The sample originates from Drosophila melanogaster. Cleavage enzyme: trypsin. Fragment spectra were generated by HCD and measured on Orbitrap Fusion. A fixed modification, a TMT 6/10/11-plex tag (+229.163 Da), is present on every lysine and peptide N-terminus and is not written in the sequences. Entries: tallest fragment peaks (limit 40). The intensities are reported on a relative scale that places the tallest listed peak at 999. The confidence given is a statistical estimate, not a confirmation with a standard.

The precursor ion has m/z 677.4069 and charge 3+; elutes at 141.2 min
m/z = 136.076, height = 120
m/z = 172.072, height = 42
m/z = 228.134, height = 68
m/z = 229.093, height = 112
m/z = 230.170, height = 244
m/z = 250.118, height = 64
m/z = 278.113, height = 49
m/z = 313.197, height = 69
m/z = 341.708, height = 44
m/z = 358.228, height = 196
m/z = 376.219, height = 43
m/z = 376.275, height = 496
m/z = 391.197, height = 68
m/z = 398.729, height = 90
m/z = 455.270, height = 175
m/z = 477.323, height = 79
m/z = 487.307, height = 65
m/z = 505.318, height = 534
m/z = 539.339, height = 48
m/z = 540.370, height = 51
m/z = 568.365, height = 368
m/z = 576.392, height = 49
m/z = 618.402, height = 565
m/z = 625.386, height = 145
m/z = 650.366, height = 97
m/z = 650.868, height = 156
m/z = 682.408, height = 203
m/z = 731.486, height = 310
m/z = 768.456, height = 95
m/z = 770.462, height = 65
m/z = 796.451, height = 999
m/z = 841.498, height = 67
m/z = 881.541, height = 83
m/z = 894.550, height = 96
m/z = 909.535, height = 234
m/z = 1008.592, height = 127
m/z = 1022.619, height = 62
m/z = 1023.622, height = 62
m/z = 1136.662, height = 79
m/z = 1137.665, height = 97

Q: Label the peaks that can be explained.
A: y1 (376.275); y2 (505.318); y3 (618.402); y4 (731.486); y5 (894.550); y6 (1008.592); b2 (358.228); b4 (568.365); b5 (625.386); b6 (682.408); b7 (796.451); b8 (909.535); b9 (1022.619); b10 (1136.662); y2-H2O (487.307); a4 (540.370); a7 (768.456); a8 (881.541); internal-GN (172.072); internal-NI (228.134); internal-GGN (229.093); internal-NY-CO (250.118); internal-NY (278.113); internal-LNY (391.197); immonium Y (136.076); intact tag (230.170); b9 13C (1023.622); b10 13C (1137.665)

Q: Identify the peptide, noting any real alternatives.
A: GAPIGGNILNYLLEK (prob. 0.99)

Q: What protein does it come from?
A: Unconventional myosin IC (Myo61F, Q23979), residues 184 to 198 (other genes whose proteins hold it: 1).

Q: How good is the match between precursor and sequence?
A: The theoretical value, m/z 677.4065, yields a relative error of +0.5 ppm.